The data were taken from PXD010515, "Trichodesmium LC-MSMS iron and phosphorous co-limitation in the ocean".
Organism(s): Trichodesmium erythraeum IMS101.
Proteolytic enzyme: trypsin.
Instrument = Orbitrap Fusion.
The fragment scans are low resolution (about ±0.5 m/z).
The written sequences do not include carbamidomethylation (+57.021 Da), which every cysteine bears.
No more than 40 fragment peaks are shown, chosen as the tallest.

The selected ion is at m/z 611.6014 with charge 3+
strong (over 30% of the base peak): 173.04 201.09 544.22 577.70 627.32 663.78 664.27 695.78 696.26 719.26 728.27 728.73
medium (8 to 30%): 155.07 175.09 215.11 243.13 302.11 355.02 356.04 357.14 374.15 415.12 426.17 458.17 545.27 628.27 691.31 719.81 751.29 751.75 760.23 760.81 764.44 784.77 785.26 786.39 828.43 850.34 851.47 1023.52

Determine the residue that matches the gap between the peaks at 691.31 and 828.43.
The spacing of 137.12 matches histidine (H), whose residue mass is 137.06.

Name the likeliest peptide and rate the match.
AEIEGDMGDSHM[Oxidation]GLQAR, 0.99

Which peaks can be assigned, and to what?
a(2) 173.04 | y(1) 175.09 | b(2) 201.09 | y(3) 374.15 | a(4) or y(7)(2+) 415.12 | y(8)(2+) 458.17 | y(5) or y(10)(2+) 544.22 | y(6) 691.31 | y(13)(2+) 695.78 | b(7)-18 728.27 | y(14)-18(2+) 751.29 | y(14)(2+) 760.23 | b(15)-18(2+) or b(8)-18 785.26 | y(7) 828.43

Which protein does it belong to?
Protein RecA (recA, Q111E0), residues 156 to 172.

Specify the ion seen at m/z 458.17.
mz=458.17; ion=y(8)(2+); description=the last 8 residues (SHMGLQAR), charge 2+